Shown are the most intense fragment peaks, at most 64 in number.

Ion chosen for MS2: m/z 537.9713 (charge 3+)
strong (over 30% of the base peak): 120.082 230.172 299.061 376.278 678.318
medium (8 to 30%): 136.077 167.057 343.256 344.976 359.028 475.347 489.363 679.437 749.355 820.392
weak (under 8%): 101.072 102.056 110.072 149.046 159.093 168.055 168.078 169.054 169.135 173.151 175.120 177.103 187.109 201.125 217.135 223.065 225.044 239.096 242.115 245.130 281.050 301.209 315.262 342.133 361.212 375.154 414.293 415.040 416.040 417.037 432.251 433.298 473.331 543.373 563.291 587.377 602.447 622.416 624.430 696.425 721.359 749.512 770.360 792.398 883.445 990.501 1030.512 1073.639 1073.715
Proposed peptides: {"[TMT6plex]-MAMDAAIGFVK[TMT6plex]": "99%"}
Mods: a TMT 6/10/11-plex tag on the N-terminus and a TMT 6/10/11-plex tag on K11
Precursor error: -0.6 ppm
Intensity explained: 43%
Cleavages seen: 10 of 10
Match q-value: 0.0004
Protein's organism: Cupriavidus necator
Observed mass: 1610.892 Da
Residues whose order the peaks leave open: none
Fragment annotation: 120.08 [immonium F], 230.17 [cleaved tag], 361.21 [b1], 376.28 [y1], 432.25 [b2], 475.35 [y2], 563.29 [b3], 622.42 [y3], 678.32 [b4], 679.44 [y4], 721.36 [a5], 749.36 [b5], 792.40 [a6], 820.39 [b6], 990.50 [b8]

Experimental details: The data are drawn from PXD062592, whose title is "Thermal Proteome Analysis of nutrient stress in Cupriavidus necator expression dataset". Sample from Cupriavidus necator H16. Experimental condition: strain: H16; material: cells. Digestion protease: trypsin. The experiment used Q Exactive as its mass spectrometer. Peaks come from MaxQuant's processed lists, in which most multiply charged fragments are given as 1+.